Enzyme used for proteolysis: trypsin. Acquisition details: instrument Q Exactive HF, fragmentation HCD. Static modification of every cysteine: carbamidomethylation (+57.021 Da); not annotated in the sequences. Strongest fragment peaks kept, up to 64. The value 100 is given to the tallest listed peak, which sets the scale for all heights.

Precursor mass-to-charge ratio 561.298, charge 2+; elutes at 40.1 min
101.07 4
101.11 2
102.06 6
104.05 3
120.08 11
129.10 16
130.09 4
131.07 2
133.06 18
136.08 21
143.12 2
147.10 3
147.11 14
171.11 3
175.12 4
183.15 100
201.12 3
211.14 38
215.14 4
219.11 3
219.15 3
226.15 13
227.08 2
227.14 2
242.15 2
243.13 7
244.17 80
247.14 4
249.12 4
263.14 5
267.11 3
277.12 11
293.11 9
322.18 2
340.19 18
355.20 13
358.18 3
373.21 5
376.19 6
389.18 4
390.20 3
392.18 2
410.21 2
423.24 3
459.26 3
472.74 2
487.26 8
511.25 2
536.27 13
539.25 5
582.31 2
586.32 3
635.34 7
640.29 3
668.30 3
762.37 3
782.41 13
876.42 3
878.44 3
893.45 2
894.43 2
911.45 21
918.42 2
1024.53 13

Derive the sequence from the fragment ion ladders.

The precursor's neutral mass is 1120.581 Da, given m/z 561.298 and charge 2+.

y ions in order from the C-terminus, measured from water plus a proton (19.018):
y1 147.11: +128.09 = K
y2 244.17: +97.06 = P
y3 373.21: +129.04 = E
y4 536.27: +163.06 = Y
y5 635.34: +99.07 = V
y6 782.41: +147.07 = F
y7 911.45: +129.04 = E
y8 1024.53: +113.08 = L/I
End of the y ladder to MH+: 97.06 = P

b series, read from the N-terminus, starting from a proton (1.007):
b2 211.14: +210.13 = a gap that may be L/I + P (this step gives no order)
b3 340.19: +129.05 = E
b4 487.26: +147.07 = F
b5 586.32: +99.06 = V

The match is the peptide PLEFVYEPK. Its calculated mass is 1120.580 Da. Telling L from I takes more than these masses.

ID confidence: confident
Ion assignments: 183.15 a(2) | 244.17 y(2) | 211.14 b(2) | 911.45 y(7) | 136.08 imm Y | 340.19 b(3) | 129.10 y(1)-18 | 147.11 y(1) | 226.15 y(2)-18 | 782.41 y(6) | 355.20 y(3)-18 | 1024.53 y(8) | 536.27 y(4) | 277.12 int EF | 120.08 imm F | 293.11 int YE | 487.26 b(4) | 243.13 int LE | 635.34 y(5) | 376.19 int EFV | 102.06 imm E | 263.14 int VY | 373.21 y(3) | 539.25 int EFVY | 249.12 int EF-28 | 130.09 y(1)-17 | 247.14 int FV | 215.14 int LE-28 | 390.20 int LEF | 219.15 int FV-28 | 459.26 a(4) | 586.32 b(5) | 358.18 int EFV-18 | 392.18 int VYE | 410.21 int FVY | 893.45 y(7)-18 | 101.11 imm K | 227.14 y(2)-17 | 894.43 y(7)-17